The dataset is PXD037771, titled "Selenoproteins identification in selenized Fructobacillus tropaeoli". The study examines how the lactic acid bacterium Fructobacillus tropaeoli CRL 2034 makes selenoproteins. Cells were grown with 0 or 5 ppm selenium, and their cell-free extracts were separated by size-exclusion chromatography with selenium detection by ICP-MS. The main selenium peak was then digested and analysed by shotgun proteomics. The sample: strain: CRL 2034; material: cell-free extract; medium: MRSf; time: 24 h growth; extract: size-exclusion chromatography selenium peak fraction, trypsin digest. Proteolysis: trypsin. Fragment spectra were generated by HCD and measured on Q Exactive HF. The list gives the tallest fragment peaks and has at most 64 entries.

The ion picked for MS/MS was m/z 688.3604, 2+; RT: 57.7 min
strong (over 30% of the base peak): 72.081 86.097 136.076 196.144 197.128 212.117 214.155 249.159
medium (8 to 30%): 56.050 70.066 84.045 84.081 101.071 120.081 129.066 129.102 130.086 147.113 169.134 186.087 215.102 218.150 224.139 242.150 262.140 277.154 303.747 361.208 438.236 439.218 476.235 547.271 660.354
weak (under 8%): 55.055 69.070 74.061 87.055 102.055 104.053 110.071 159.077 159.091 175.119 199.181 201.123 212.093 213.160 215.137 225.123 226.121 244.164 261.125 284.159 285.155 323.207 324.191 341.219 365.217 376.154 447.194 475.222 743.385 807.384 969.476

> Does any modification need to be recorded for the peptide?
Yes - oxidation on M6.

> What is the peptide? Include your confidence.
* QIVDLM[+15.9949]LADVDK | very strong

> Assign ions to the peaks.
147.11 is y1 | 262.14 is y2 | 361.21 is y3 | 476.24 is y4 | 547.27 is y5 | 660.35 is y6 | 807.38 is y7 | 242.15 is b2 | 341.22 is b3 | 129.10 is y1-H2O | 130.09 is y1-NH3 | 224.14 is b2-H2O | 225.12 is b2-NH3 | 323.21 is b3-H2O | 324.19 is b3-NH3 | 438.24 is b4-H2O | 439.22 is b4-NH3 | 101.07 is a1 | 214.16 is a2 | 213.16 is int IV | 215.10 is int VD | 261.13 is int LM[+15.9949] | 376.15 is int DLM[+15.9949] | 475.22 is int VDLM[+15.9949] | 72.08 is V immonium | 84.05 is Q-NH3 immonium | 84.08 is K-NH3 immonium | 86.10 is L/I immonium | 104.05 is M immonium

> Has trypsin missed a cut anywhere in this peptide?
None present.